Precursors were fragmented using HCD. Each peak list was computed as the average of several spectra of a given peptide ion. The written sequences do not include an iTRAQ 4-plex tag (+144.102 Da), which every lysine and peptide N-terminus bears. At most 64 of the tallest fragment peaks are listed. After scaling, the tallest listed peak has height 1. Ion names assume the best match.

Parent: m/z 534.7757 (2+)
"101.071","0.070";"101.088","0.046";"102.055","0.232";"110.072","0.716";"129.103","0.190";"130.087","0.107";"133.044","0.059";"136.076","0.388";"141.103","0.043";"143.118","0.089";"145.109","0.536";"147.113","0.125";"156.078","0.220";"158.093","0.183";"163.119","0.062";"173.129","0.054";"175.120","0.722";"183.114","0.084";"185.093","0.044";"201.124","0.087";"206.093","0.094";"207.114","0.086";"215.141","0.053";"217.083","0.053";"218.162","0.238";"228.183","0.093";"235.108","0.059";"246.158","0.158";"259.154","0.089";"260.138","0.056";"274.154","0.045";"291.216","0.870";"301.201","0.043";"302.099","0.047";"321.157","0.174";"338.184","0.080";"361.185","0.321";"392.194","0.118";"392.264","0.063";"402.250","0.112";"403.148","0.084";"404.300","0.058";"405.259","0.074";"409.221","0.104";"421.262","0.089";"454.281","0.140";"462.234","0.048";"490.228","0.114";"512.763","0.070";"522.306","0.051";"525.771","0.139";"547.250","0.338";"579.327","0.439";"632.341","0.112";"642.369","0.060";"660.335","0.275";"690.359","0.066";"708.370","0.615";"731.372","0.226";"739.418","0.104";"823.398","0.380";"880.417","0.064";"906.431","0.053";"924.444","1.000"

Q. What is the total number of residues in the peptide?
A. 8 residues long.

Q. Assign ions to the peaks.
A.
175.12 → y1 +R
338.18 → y2 +Y
409.22 → y3 +A
522.31 → y4 +I
579.33 → y5 +G
708.37 → y6 +E
823.40 → y7 +D
246.16 → b1 +T
361.19 → b2 +D
490.23 → b3 +E
547.25 → b4 +G
660.34 → b5 +I
731.37 → b6 +A
158.09 → y1-NH3
321.16 → y2-NH3
392.19 → y3-NH3
690.36 → y6-H2O
218.16 → a1
462.23 → a3
632.34 → a5
525.77 → parent-H2O^2+
207.11 → int(AY-CO)
235.11 → int(AY)
302.10 → int(DEG)
102.06 → immonium E
136.08 → immonium Y
145.11 → tag ion

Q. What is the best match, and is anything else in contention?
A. TDEGIAYR
Reliability: 99%
Competing matches: nothing close

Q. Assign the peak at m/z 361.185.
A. The peak at m/z 361.185 is assigned to b2, which represents the first 2 residues (TD), charge 1+.